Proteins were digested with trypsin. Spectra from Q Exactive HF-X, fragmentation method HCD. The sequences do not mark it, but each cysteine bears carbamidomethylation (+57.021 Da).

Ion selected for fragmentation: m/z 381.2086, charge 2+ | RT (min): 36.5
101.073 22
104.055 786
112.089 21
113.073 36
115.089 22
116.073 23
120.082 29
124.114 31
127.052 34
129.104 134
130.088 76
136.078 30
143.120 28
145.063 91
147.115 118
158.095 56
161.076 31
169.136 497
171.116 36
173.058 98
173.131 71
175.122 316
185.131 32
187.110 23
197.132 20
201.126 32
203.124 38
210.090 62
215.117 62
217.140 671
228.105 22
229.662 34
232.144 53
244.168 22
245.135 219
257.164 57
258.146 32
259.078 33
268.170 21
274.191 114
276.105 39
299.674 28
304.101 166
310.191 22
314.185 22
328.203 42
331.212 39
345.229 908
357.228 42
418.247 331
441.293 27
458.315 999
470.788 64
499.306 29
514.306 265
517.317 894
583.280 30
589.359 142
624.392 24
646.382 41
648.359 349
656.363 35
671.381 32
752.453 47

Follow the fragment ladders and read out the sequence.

Precursor: m/z 381.2086; charge: 2+; neutral mass: 760.403 Da.

y ladder from the C-terminus, baseline water + proton = 19.018:
y1 175.122: +156.104 = R
y2 274.191: +99.069 = V
y3 345.229: +71.038 = A
y4 458.315: +113.086 = L/I
y5 589.359: +131.044 = M
y6 646.382: +57.023 = G
Subtract the last y ion from the whole peptide (MH+): 115.03 = D

b series, reading in from the N-terminus, initial value a proton (1.007):
b2 173.058: +172.051 = possibly D + G (order not shown)
b3 304.101: +131.043 = M

Answer: the peptide is DGMIAVR, with calculated mass 760.390 Da. Caveat: nothing in these steps tells L from I.

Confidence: almost certain, 99%
Explained peaks: y1 +R at 175.12; y2 +V at 274.19; y3 +A at 345.23; y4 +I at 458.32; y4(2+) at 229.66; y5 +M at 589.36; y6 +G at 646.38; b2 +DG at 173.06; b3 +M at 304.10; y1-NH3 at 158.10; y2-NH3 at 257.16; y3-NH3 at 328.20; y4-NH3 at 441.29; a2 at 145.06; a3 at 276.11; int AV-CO at 143.12; int AV at 171.12; int IA at 185.13; int MI-CO at 217.14; int MI at 245.14; imm. M at 104.06; imm. R-NH3 at 112.09